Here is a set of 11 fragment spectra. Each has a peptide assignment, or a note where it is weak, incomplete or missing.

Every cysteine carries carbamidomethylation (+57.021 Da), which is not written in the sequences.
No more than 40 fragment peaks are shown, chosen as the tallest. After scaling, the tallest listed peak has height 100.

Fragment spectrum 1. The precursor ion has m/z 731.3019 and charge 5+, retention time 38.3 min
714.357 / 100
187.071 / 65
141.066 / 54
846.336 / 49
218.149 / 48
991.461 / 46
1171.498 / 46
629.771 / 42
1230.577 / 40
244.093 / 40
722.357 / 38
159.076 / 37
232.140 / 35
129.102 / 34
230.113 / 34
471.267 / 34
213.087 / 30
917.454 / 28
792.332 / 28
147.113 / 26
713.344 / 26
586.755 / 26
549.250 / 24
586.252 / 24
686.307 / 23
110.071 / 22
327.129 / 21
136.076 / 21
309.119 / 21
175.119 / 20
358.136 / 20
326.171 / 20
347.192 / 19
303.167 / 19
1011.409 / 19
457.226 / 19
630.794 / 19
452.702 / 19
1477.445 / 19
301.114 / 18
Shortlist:
1. ADGENPDILTHCEHDSNSQASDSPDICHDSEAK as its M+1 isotope - highly likely
Bonds covered: 10 of 32
What each peak is:
* 110.071 = imm H
* 129.102 = y1-H2O+
* 147.113 = y1+
* 159.076 = a2+
* 187.071 = b2+
* 218.149 = y2+
* 244.093 = b3+
* 301.114 = internal-GEN
* 326.171 = internal-PDI
* 327.129 = internal-NPD
* 347.192 = y3+
* 549.250 = y5+
* 586.252 = y10++
* 586.755 = y10++ iso1
* 629.771 = y11++
* 686.307 = y6+
* 846.336 = y7+
* 1171.498 = y10+

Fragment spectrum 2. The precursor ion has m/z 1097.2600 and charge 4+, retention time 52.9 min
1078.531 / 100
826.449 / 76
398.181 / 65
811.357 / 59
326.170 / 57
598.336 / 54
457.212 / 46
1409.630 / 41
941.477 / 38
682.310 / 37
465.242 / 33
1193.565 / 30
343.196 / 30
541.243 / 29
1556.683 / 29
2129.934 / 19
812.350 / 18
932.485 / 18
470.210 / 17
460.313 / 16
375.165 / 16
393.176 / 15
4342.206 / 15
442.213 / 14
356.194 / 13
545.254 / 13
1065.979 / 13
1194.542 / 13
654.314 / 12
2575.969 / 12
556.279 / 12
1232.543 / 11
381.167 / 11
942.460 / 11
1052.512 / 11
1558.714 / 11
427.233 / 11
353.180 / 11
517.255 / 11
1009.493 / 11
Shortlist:
1. MAGLNAIQTYVPWNFHEPWPGQYQFSEDHDVEYFLR as its M+1 isotope - about even
What each peak is:
* 343.196 = internal-IQT
* 356.194 = internal-AGLN
* 375.165 = internal-QTY-H2O
* 393.176 = internal-QTY
* 398.181 = internal-PWN
* 427.233 = internal-NAIQ
* 470.210 = b5-NH3+
* 541.243 = b6-NH3+
* 545.254 = internal-PWNF
* 598.336 = y4+
* 682.310 = internal-PWNFH
* 811.357 = internal-PWNFHE
* 826.449 = y6+
* 941.477 = y7+
* 1078.531 = y8+
* 1193.565 = y9+
* 1409.630 = y11+
* 1556.683 = y12+
* 2129.934 = y17+

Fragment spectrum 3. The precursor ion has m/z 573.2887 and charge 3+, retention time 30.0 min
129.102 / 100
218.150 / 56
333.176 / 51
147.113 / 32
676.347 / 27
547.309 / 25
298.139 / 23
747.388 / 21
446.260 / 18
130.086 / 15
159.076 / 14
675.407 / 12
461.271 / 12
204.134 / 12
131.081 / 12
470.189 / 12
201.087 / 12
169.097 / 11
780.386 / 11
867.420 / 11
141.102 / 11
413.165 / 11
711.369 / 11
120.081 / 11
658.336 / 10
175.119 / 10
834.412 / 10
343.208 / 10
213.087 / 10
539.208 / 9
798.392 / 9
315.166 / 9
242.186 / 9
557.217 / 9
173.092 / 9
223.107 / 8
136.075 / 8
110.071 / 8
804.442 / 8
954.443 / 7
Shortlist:
1. KLPAENGSSSAETLN[+0.9840]AK - almost certain
Bonds covered: 9 of 16
What each peak is:
* 129.102 = y1-H2O+
* 130.086 = y1-NH3+
* 131.081 = internal-SA-CO
* 141.102 = internal-PA-CO
* 147.113 = y1+
* 159.076 = internal-SA
* 169.097 = internal-PA
* 173.092 = internal-AE-CO
* 201.087 = internal-AE
* 218.150 = y2+
* 242.186 = b2+
* 298.139 = internal-PAE
* 315.166 = y3-H2O+
* 333.176 = y3+
* 446.260 = y4+
* 547.309 = y5+
* 658.336 = y6-H2O+
* 676.347 = y6+
* 747.388 = y7+
* 780.386 = b8-NH3+
* 834.412 = y8+
* 867.420 = b9-NH3+
* 954.443 = b10-NH3+

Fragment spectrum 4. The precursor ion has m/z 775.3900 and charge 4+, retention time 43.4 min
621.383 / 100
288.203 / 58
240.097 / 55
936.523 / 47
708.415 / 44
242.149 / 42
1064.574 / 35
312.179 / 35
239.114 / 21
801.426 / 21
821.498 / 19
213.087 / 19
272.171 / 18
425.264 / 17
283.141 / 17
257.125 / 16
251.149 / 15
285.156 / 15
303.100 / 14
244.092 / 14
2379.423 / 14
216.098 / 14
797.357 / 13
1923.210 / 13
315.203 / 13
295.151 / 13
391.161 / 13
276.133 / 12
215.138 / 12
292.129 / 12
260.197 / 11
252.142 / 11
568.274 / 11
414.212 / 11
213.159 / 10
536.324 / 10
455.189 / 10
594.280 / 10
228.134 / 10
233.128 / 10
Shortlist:
1. LQETSNWLLSQQQADGSFQDLSPVIHR as its M+1 isotope - highly likely
Bonds covered: 8 of 26
What each peak is:
* 213.159 = internal-VI
* 216.098 = internal-SQ
* 242.149 = b2+
* 244.092 = internal-QD
* 251.149 = internal-IH
* 257.125 = internal-QQ
* 276.133 = internal-FQ
* 292.129 = internal-GSF
* 295.151 = y2-NH3+
* 312.179 = y2+
* 391.161 = internal-FQD
* 414.212 = internal-NWL
* 425.264 = y3+
* 621.383 = y5+
* 708.415 = y6+
* 821.498 = y7+
* 936.523 = y8+
* 1064.574 = y9+

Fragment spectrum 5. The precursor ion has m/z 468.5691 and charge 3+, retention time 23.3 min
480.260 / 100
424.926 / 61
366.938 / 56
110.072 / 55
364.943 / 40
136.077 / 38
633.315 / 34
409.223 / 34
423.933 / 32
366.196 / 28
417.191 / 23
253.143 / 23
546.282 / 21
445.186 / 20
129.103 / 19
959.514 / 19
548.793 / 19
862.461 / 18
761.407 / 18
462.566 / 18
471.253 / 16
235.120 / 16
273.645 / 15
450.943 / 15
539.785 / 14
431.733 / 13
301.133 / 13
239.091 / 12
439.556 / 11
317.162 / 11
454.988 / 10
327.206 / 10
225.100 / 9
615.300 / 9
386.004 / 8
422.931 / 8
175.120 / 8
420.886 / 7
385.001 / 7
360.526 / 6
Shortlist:
1. SGYHPTKSHSFR - almost certain
Bonds covered: 9 of 11
What each peak is:
* 110.072 = imm H
* 136.077 = imm Y
* 175.120 = y1+
* 225.100 = internal-SH
* 235.120 = internal-HP
* 273.645 = y4++
* 301.133 = internal-YH
* 317.162 = y5++
* 327.206 = internal-PTK
* 366.196 = y9+++
* 409.223 = y3+
* 417.191 = a4+
* 431.733 = y7++
* 439.556 = y11+++
* 445.186 = b4+
* 462.566 = precursor-H2O+++
* 471.253 = y8-H2O++
* 480.260 = y8++
* 539.785 = y9-H2O++
* 546.282 = y4+
* 548.793 = y9++
* 633.315 = y5+
* 761.407 = y6+
* 862.461 = y7+
* 959.514 = y8+

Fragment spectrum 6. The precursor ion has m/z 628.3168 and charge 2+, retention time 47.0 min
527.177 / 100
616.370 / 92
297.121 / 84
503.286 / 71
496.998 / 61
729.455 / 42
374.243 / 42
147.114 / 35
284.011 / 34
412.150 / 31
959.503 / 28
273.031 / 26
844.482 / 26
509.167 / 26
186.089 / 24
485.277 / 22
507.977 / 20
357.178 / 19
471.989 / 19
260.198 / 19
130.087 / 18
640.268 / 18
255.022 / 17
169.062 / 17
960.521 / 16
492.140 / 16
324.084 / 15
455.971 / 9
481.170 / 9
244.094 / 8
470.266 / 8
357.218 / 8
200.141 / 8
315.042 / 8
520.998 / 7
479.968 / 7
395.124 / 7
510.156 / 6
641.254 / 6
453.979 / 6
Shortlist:
1. [-17.0265]-QGQDDLLENIK - almost certain
Bonds covered: 9 of 10
What each peak is:
* 130.087 = y1-NH3+
* 147.114 = y1+
* 169.062 = b2+
* 186.089 = internal-GQ
* 244.094 = internal-QD
* 260.198 = y2+
* 297.121 = b3+
* 357.178 = internal-LEN
* 357.218 = y3-NH3+
* 374.243 = y3+
* 395.124 = b4-NH3+
* 412.150 = b4+
* 470.266 = internal-LLEN
* 485.277 = y4-H2O+
* 503.286 = y4+
* 509.167 = b5-H2O+
* 510.156 = b5-NH3+
* 527.177 = b5+
* 616.370 = y5+
* 640.268 = b6+
* 729.455 = y6+
* 844.482 = y7+
* 959.503 = y8+

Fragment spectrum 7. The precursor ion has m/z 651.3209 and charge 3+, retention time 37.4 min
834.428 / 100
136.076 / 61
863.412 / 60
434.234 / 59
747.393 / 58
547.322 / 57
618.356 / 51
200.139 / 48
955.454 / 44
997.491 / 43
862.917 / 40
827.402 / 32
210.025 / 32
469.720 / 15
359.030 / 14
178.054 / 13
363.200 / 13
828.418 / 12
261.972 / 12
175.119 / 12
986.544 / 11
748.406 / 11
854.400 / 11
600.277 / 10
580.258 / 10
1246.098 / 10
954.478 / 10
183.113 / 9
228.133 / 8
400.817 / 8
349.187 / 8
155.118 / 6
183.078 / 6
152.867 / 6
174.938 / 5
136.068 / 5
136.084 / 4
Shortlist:
1. NLN[+0.9840]REAQQYSEALASTR - about even
2. NLNREAQ[+0.9840]QYSEALASTR - about even
The site of the modification is ambiguous.
What each peak is for the first candidate:
* 136.076 = imm Y
* 175.119 = y1+
* 200.139 = a2+
* 228.133 = b2+
* 363.200 = y3+
* 434.234 = y4+
* 469.720 = b8-NH3++
* 547.322 = y5+
* 618.356 = y6+
* 747.393 = y7+
* 827.402 = b7+
* 834.428 = y8+
* 854.400 = y15-NH3++
* 862.917 = y15++
* 863.412 = y15++ iso1
* 955.454 = b8+
* 997.491 = y9+

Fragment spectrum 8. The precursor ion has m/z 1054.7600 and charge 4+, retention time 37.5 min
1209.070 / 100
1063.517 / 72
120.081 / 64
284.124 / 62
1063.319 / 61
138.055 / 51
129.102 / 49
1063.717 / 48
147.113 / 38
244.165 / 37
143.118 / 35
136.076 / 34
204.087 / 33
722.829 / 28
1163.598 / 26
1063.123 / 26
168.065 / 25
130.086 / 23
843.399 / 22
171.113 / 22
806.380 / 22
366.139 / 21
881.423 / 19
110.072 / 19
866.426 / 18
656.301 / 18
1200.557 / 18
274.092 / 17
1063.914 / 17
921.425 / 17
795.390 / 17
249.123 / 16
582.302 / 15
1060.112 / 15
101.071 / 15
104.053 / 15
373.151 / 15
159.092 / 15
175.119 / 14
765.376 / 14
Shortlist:
1. TPFVTHPGYDTGNGIQLPGTSGQQPSVGQQMIFEEHGFR as its M+1 isotope - about even
What each peak is:
* 101.071 = imm Q
* 104.053 = imm M
* 110.072 = imm H
* 120.081 = imm F
* 136.076 = imm Y
* 171.113 = a2+
* 175.119 = y1+
* 582.302 = internal-PFVTH
* 722.829 = b14++
* 806.380 = y22+++
* 843.399 = b16++
* 881.423 = y15++
* 921.425 = y7+
* 1200.557 = y22-NH3++
* 1209.070 = y22++

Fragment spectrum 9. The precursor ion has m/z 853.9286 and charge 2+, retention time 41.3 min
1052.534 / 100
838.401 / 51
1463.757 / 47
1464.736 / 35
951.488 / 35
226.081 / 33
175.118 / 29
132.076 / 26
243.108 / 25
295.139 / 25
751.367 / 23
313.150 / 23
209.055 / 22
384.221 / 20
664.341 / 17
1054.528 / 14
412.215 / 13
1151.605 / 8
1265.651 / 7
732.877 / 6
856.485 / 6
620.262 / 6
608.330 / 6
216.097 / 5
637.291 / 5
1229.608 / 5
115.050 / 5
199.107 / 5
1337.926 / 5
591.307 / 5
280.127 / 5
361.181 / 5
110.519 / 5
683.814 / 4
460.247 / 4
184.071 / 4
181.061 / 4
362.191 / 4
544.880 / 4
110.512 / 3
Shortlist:
1. NQPTNVTLSSGFVADR as its M+1 isotope - highly likely
Bonds covered: 11 of 15
What each peak is:
* 175.118 = y1+
* 199.107 = internal-PT
* 216.097 = internal-TN
* 226.081 = b2-NH3+
* 243.108 = b2+
* 295.139 = internal-PTN-H2O
* 313.150 = internal-PTN
* 361.181 = y3+
* 412.215 = internal-PTNV
* 460.247 = y4+
* 637.291 = b6-NH3+
* 664.341 = y6+
* 751.367 = y7+
* 838.401 = y8+
* 951.488 = y9+
* 1052.534 = y10+
* 1151.605 = y11+
* 1265.651 = y12+
* 1463.757 = y14+

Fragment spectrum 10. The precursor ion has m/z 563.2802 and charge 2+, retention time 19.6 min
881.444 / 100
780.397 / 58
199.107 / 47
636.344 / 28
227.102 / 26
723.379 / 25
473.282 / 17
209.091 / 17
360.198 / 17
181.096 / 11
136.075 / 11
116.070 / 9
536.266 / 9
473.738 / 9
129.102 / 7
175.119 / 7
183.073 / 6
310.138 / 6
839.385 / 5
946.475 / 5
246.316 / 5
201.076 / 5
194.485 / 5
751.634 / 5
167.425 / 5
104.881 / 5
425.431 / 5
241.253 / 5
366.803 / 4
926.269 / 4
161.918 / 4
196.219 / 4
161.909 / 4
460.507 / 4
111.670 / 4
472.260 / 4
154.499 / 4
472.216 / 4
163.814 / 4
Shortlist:
1. [+42.0106]-TTTGSYIANR - almost certain
Bonds covered: 7 of 9
What each peak is:
* 116.070 = a1+
* 136.075 = imm Y
* 175.119 = y1+
* 227.102 = b2-H2O+
* 360.198 = y3+
* 473.282 = y4+
* 636.344 = y5+
* 723.379 = y6+
* 780.397 = y7+
* 881.444 = y8+

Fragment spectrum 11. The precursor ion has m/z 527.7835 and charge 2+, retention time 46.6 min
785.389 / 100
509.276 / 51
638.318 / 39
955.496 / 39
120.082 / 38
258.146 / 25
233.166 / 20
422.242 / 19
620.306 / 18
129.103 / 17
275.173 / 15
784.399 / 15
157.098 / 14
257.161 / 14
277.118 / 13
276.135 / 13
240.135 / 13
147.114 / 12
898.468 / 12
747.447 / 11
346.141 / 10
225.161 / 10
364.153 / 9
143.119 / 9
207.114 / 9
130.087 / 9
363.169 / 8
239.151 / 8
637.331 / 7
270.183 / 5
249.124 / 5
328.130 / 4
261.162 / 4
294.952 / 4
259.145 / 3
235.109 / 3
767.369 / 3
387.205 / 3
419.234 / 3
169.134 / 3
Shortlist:
1. VGIFQ[+0.9840]SFQK - almost certain
Bonds covered: 8 of 8
What each peak is:
* 120.082 = imm F
* 129.103 = a2+
* 130.087 = y1-NH3+
* 147.114 = y1+
* 157.098 = b2+
* 207.114 = internal-SF-CO
* 233.166 = internal-IF-CO
* 235.109 = internal-SF
* 249.124 = internal-FQ[+0.9840]-CO
* 257.161 = y2-H2O+
* 258.146 = y2-NH3+
* 261.162 = internal-IF
* 270.183 = b3+
* 275.173 = y2+
* 276.135 = internal-FQ
* 277.118 = internal-FQ[+0.9840]
* 346.141 = internal-FQ[+0.9840]S-H2O
* 363.169 = internal-SFQ
* 364.153 = internal-FQ[+0.9840]S
* 422.242 = y3+
* 509.276 = y4+
* 620.306 = y5-H2O+
* 638.318 = y5+
* 785.389 = y6+
* 898.468 = y7+
* 955.496 = y8+

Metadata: The sample material stems from Homo sapiens. The digesting enzyme was trypsin. Fragmentation type: HCD.